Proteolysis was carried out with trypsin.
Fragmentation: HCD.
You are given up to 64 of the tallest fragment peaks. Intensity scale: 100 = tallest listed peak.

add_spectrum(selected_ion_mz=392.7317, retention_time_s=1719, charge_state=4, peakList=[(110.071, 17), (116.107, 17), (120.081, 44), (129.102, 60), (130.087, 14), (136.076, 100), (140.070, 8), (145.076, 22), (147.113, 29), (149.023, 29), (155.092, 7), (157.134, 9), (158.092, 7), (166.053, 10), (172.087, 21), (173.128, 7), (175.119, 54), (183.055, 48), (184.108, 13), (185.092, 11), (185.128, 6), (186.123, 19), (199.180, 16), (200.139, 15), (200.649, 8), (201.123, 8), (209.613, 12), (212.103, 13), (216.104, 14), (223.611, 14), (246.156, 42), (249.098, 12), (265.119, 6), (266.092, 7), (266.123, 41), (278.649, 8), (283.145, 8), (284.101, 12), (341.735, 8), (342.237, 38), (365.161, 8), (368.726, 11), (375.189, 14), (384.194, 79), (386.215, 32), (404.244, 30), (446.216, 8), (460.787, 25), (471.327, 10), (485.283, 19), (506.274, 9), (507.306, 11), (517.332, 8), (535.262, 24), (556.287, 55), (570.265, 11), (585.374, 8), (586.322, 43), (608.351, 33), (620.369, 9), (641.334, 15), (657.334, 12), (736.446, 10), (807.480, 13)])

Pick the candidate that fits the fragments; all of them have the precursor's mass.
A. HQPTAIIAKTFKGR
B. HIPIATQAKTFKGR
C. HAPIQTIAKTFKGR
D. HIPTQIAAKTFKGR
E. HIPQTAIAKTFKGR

Option A: HQPTAIIAKTFKGR. The b and y ions that match come to 12 for A, 8 for B, 9 for C, 8 for D and 9 for E.

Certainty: firm
Assignments: 175.119 [y1], 120.081 [F immonium], 246.156 [y6^3], 266.123 [b2], 608.351 [y5], 404.244 [y7^2], 460.787 [y8^2], 535.262 [b5], 110.071 [H immonium], 223.611 [b4-H2O^2], 807.480 [y7], 249.098 [b2-NH3], 507.306 [y4], 368.726 [y6^2], 736.446 [y6], 517.332 [y9^2], 446.216 [b4-H2O], 158.092 [y1-NH3]